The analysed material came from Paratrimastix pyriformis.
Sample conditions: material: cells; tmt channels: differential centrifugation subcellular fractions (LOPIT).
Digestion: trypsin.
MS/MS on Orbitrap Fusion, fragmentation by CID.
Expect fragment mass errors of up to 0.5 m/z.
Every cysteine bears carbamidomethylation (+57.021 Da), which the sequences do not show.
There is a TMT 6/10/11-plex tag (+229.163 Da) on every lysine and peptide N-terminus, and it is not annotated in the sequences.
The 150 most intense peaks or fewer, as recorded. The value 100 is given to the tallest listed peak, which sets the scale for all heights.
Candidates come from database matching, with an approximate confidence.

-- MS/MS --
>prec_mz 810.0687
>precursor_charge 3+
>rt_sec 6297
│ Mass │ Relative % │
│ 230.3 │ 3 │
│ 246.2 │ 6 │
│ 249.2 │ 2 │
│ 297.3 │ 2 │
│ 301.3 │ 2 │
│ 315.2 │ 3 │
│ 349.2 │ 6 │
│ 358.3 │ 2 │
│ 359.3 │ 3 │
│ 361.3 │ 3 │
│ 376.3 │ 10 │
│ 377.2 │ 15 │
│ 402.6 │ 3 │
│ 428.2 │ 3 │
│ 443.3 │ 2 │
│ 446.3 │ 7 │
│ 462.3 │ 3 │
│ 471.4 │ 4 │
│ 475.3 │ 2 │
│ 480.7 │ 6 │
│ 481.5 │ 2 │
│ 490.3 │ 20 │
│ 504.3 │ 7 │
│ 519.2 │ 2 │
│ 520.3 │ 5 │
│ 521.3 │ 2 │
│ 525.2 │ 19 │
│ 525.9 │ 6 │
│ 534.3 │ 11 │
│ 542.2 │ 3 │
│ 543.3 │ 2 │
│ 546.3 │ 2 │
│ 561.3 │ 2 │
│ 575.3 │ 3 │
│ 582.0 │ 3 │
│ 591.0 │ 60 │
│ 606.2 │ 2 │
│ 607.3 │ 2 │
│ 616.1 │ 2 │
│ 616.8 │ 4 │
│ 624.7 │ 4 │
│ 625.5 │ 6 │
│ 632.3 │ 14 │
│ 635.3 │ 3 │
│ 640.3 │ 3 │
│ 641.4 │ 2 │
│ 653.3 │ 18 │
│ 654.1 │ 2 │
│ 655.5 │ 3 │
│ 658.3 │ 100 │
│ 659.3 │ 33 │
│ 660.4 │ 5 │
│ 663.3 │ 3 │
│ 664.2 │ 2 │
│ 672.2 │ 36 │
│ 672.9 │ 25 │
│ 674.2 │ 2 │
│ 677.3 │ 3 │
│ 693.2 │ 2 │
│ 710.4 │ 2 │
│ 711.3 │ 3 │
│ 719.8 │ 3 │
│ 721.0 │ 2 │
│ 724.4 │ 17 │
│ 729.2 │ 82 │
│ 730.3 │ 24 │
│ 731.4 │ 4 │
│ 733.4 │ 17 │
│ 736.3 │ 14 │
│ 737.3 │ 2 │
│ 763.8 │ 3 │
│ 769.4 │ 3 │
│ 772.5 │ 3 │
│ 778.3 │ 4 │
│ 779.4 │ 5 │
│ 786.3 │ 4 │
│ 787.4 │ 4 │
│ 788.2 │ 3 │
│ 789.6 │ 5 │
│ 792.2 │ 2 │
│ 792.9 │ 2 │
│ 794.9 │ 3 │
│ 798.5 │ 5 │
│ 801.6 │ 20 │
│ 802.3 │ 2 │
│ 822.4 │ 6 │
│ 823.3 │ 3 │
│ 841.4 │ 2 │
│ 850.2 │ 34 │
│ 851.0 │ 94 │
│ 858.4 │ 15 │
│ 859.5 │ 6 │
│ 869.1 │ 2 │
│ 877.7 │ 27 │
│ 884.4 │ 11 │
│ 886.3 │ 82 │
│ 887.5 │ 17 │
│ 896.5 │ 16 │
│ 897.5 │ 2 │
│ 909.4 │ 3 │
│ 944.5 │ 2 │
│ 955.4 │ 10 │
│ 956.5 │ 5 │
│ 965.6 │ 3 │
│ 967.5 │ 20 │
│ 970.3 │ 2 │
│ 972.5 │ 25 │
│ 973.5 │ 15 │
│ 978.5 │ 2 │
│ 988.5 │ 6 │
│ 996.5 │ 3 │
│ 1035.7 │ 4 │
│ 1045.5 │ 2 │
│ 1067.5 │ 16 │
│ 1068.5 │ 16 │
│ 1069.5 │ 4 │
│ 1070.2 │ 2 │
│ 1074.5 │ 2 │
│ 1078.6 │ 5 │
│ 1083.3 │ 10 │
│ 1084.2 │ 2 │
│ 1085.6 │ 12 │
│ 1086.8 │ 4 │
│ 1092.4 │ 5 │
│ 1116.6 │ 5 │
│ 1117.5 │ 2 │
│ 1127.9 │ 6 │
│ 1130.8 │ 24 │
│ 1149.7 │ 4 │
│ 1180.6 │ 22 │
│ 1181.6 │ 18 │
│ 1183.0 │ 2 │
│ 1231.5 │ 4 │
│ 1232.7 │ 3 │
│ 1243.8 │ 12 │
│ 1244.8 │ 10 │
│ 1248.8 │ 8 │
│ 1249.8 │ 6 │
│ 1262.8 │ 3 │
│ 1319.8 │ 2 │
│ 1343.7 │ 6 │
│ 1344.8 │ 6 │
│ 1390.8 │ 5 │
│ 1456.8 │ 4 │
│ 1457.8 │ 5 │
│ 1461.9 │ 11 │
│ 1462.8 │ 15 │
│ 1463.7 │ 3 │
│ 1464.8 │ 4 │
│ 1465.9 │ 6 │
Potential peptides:
- MSASSESSAIYLNEAPDSIAR - confident
Mods: only the fixed ones
Monoisotopic mass: 2427.1791 Da
Explained intensity: 44%
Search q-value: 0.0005
Protein match: tryptophan--tRNA ligase (PAPYR_5765, A0ABQ8UH60)
Protein positions: 309-329
Precursor neutral mass: 2427.184 Da
Order not fixed by the main ion series: S2-A3, S5-E6, A20-R21
Fragment annotation: 246.2 y2, 359.3 y3, 361.3 b1, 446.3 y4, 519.2 b3, 534.3 y10-H2O++ or b9++, 561.3 y5, 591.0 b10++, 606.2 b4, 658.3 y6, 659.3 y6 isotope, 672.2 b11++, 729.2 y7 or b12++, 822.4 b6, 823.3 b6 isotope, 850.2 b14++, 858.4 y8, 859.5 y8 isotope, 886.3 b15++, 909.4 b7, 955.4 y18++ or y9-NH3, 972.5 y9, 973.5 y9 isotope, 996.5 b8, 1067.5 b9, 1083.3 b19-H2O++, 1085.6 y10, 1086.8 y10 isotope, 1180.6 b10, 1181.6 b10 isotope, 1456.8 b12